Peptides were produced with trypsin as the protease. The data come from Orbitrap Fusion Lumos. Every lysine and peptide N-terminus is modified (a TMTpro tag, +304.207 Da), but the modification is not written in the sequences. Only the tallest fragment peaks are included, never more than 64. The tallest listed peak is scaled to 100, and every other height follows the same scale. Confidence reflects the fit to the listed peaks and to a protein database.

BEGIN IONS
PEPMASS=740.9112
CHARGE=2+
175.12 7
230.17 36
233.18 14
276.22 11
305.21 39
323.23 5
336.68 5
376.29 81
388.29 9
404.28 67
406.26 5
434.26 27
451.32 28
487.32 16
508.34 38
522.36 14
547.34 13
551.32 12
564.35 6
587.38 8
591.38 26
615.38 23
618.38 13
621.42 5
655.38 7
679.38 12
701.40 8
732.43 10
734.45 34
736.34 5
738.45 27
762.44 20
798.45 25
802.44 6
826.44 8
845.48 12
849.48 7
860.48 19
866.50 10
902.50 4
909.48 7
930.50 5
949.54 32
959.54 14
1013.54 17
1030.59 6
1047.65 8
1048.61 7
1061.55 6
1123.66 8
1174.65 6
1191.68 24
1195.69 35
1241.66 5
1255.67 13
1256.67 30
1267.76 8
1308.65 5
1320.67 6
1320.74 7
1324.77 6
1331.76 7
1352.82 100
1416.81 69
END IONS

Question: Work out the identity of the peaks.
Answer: y_1 +K 451.32, y_2 +G 508.34, y_3 +M[Oxidation] 655.38, y_4 +F 802.44, y_5 +Q 930.50, b_1 +V 404.28, b_2 +M[Oxidation] 551.32, b_3 +Q 679.38, b_4 +F 826.44, y_3-CH4SO 591.38, y_4-CH4SO 738.45, y_5-CH4SO 866.50, y_6-CH4SO 1013.54, b_2-CH4SO 487.32, b_3-CH4SO 615.38, b_4-CH4SO 762.44, b_5-CH4SO 909.48, a_1 376.29, a_4 798.45, whole tag 305.21

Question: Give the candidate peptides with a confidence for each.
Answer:
  VM[Oxidation]QFM[Oxidation]GK	0.99

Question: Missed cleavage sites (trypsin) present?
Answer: Zero.